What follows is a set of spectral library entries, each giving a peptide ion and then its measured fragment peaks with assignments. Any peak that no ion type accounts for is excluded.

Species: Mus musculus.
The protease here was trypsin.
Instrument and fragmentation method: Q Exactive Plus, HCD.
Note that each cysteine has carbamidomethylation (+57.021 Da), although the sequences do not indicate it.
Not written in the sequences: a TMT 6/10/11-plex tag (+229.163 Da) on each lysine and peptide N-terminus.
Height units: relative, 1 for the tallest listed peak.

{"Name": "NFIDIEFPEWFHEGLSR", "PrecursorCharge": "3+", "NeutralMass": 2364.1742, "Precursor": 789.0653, "mz_values": [102.055, 110.071, 120.081, 158.092, 159.091, 175.118, 199.107, 201.123, 215.138, 227.102, 229.117, 230.169, 239.113, 243.133, 245.124, 249.098, 262.150, 267.108, 285.134, 316.217, 344.212, 349.681, 374.170, 413.181, 414.177, 432.255, 463.285, 491.280, 561.297, 576.369, 604.364, 629.301, 629.804, 681.331, 698.356, 719.390, 804.478, 832.473, 845.423, 933.522, 961.515, 1031.502, 1108.584, 1160.544, 1257.596], "intensity_values": [0.13, 0.30, 0.92, 0.06, 0.53, 0.16, 0.16, 0.08, 0.03, 0.27, 0.06, 0.26, 0.03, 0.04, 0.07, 0.03, 0.05, 0.09, 0.09, 0.03, 0.20, 0.10, 0.03, 0.08, 0.05, 0.26, 0.09, 0.30, 0.17, 0.04, 0.16, 0.06, 0.07, 0.03, 0.23, 1.00, 0.04, 0.22, 0.18, 0.05, 0.35, 0.13, 0.08, 0.05, 0.16], "annotation": ["Imm-E", "Imm-H", "Imm-F", "y1-17", "Imm-W", "y1", "internal PE-28", "internal LS", "internal IE-28", "internal PE", "internal ID", "intact tag", "internal HE-28", "internal IE", "y2-17", "internal HE-18", "y2", "internal HE", "internal FH", "a1", "b1", "y6^2", "internal EFP", "internal PEW", "internal FHE", "y4", "a2", "b2", "y5", "a3", "b3", "y10^2", "y10^2 iso1", "y6-17", "y6", "b4", "a5", "b5", "y7", "a6", "b6", "y8", "b7", "y9", "y10"]}
Conf.: near certain

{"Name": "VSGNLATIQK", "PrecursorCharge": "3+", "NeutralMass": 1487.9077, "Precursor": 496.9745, "mz_values": [101.071, 155.081, 172.071, 173.092, 187.144, 197.128, 215.138, 230.169, 244.156, 252.670, 301.242, 329.239, 376.274, 416.270, 473.291, 486.322, 487.305, 504.333, 559.338, 587.333, 617.417, 672.422, 700.416, 718.462, 743.455, 771.448, 854.490, 872.502], "intensity_values": [0.07, 0.04, 0.01, 0.03, 0.24, 0.04, 0.03, 0.46, 0.09, 0.03, 0.11, 0.14, 0.60, 0.07, 0.14, 0.08, 0.21, 0.72, 0.14, 1.00, 0.18, 0.17, 0.33, 0.16, 0.01, 0.13, 0.15, 0.07], "annotation": ["Imm-Q", "internal AT-18", "internal GN", "internal AT", "internal TI-28", "internal TI-18", "internal TI", "intact tag", "y2-17^2", "y2^2", "a1", "b1", "y1", "b2", "b3", "y2-18", "y2-17", "y2", "a4", "b4", "y3", "a5", "b5", "y4", "a6", "b6", "b7-18", "b7"]}
Conf.: near certain

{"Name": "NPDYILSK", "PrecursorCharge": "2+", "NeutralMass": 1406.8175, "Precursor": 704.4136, "mz_values": [136.075, 185.091, 213.086, 230.169, 316.217, 344.212, 376.149, 376.274, 441.264, 463.306, 489.232, 556.291, 576.390, 689.473, 691.356, 695.409, 695.902, 719.354, 804.442, 832.436, 852.535, 945.522, 967.564, 1032.552, 1064.614], "intensity_values": [0.09, 0.02, 0.11, 1.00, 0.24, 0.56, 0.12, 0.25, 0.04, 0.24, 0.04, 0.32, 0.21, 0.08, 0.03, 0.04, 0.07, 0.14, 0.03, 0.10, 0.15, 0.05, 0.02, 0.02, 0.20], "annotation": ["Imm-Y", "internal PD-28", "internal PD", "intact tag", "a1", "b1", "internal PDY", "y1", "b2", "y2", "internal PDYI", "b3", "y3", "y4", "a4", "parent-18^2", "parent-17^2", "b4", "a5", "b5", "y5", "b6", "y6", "b7", "y7"]}
Conf.: near certain

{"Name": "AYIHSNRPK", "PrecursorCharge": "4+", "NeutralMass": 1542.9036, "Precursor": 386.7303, "mz_values": [110.071, 112.087, 136.075, 202.081, 225.097, 230.169, 237.166, 273.211, 301.206, 306.704, 323.191, 357.708, 358.181, 363.724, 372.237, 376.273, 382.229, 382.478, 406.749, 415.754, 436.273, 464.268, 473.326, 475.277, 475.771, 484.283, 549.356, 577.351, 612.397], "intensity_values": [1.00, 0.04, 0.18, 0.04, 0.03, 0.43, 0.04, 0.15, 0.60, 0.01, 0.10, 0.03, 0.05, 0.02, 0.08, 0.13, 0.03, 0.03, 0.01, 0.70, 0.21, 0.74, 0.27, 0.06, 0.04, 0.38, 0.09, 0.20, 0.02], "annotation": ["Imm-H", "Imm-R-17", "Imm-Y", "internal SN", "internal HS", "intact tag", "y2^2", "a1", "b1", "y3-17^2", "y6^3", "b4^2", "internal SNR", "y4-17^2", "y4^2", "y1", "parent-18^4", "parent-17^4", "y5-18^2", "y5^2", "a2", "b2", "y2", "y6-18^2", "y6-17^2", "y6^2", "a3", "b3", "y3-17"]}
Conf.: near certain

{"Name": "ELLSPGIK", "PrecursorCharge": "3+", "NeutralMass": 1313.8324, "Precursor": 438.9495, "mz_values": [102.055, 155.081, 157.097, 185.092, 201.123, 230.169, 242.113, 313.706, 322.220, 331.216, 359.211, 359.248, 376.275, 444.300, 472.295, 489.358, 546.380, 557.385, 585.379, 643.432, 654.399, 672.410, 826.483], "intensity_values": [0.04, 0.22, 0.05, 0.03, 0.02, 0.47, 0.03, 0.01, 0.23, 0.09, 0.43, 0.03, 1.00, 0.13, 0.61, 0.22, 0.57, 0.09, 0.40, 0.16, 0.10, 0.22, 0.06], "annotation": ["Imm-E", "internal PG", "internal SP-28", "internal SP", "internal LS", "intact tag", "internal SPG", "y4-17^2", "y4^2", "a1", "b1", "y1-17", "y1", "a2", "b2", "y2", "y3", "a3", "b3", "y4", "b4-18", "b4", "b6"]}
Conf.: near certain